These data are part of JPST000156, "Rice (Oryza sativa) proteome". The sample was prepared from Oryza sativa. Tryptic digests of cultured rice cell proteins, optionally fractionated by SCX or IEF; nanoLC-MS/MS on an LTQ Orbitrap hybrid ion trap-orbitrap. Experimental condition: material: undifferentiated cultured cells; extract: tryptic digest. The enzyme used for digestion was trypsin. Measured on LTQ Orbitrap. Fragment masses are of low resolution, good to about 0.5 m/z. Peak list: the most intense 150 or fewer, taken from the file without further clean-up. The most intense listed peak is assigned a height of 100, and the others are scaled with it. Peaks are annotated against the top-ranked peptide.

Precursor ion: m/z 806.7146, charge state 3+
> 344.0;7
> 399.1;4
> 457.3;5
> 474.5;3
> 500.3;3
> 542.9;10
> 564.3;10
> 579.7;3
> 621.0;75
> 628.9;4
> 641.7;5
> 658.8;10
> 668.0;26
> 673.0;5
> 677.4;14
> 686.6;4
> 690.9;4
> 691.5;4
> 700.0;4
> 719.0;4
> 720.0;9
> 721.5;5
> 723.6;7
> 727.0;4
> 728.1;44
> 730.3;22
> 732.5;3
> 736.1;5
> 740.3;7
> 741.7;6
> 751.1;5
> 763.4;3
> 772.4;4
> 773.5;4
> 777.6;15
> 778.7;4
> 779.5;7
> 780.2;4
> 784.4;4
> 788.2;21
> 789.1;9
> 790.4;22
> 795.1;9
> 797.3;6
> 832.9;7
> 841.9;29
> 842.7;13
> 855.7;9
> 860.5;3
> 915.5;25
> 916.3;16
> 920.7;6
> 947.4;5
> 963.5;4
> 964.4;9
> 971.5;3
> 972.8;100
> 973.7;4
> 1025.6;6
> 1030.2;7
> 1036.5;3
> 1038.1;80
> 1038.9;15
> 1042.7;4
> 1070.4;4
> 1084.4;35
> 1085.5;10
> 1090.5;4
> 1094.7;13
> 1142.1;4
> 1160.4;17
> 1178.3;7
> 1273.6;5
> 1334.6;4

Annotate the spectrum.
mz,ion
457.3,b4-H2O
542.9,y10²⁺
621.0,y11²⁺
658.8,b11-H2O²⁺
668.0,b11²⁺
677.4,y12²⁺
728.1,y13²⁺
730.3,y19³⁺
777.6,y14²⁺
841.9,y15²⁺
915.5,y16²⁺
947.4,b8-NH3
964.4,b8
972.8,y17²⁺
1038.1,y18²⁺
1084.4,y10
1085.5,y10 isotope
1094.7,y19²⁺
1334.6,b11

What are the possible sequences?
DDLMNFEVTIRPDEGYYVGGK - very high

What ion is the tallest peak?
m/z 972.8, ion y17²⁺, the last 17 residues (NFEVTIRPDEGYYVGGK), charge 2+.